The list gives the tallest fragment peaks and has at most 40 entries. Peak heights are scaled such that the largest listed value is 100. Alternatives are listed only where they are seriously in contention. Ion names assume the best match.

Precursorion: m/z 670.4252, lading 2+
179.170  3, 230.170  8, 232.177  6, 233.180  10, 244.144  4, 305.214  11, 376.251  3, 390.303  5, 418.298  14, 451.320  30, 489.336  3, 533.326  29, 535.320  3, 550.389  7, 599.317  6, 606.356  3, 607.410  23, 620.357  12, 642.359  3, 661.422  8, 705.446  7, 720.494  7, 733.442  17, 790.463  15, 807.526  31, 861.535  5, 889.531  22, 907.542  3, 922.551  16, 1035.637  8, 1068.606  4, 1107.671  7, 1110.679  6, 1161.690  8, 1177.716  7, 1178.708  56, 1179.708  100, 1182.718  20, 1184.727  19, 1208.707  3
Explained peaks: y5 = 807.526, y1 = 451.320, b2 = 533.326, y3 = 607.410, b6 = 889.531, b4 = 733.442, y6 = 922.551, b5 = 790.463, b1 = 418.298, b3 = 620.357, whole tag = 305.214, prec-H2O++ = 661.422, y4 = 720.494, a4 = 705.446, y2 = 550.389, a1 = 390.303, a6 = 861.535
Best candidate: [TMTpro]-LDSLGVK[TMTpro]
Estimated confidence: confident
Other possibilities: nothing close
Mods: a TMTpro tag on the N-terminus and a TMTpro tag on K7
Bond coverage: 6 of 6
Protein match: Sacsin (Sacs, Q9JLC8)
Residues whose order the peaks leave open: none

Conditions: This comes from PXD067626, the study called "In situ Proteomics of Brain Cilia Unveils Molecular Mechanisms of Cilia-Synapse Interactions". Sample source (organism): Mus musculus. Sample details: extract: streptavidin-enriched biotinylated proteins; fraction: fraction 8. Proteins were cut into peptides with trypsin. Fragmentation was carried out by HCD.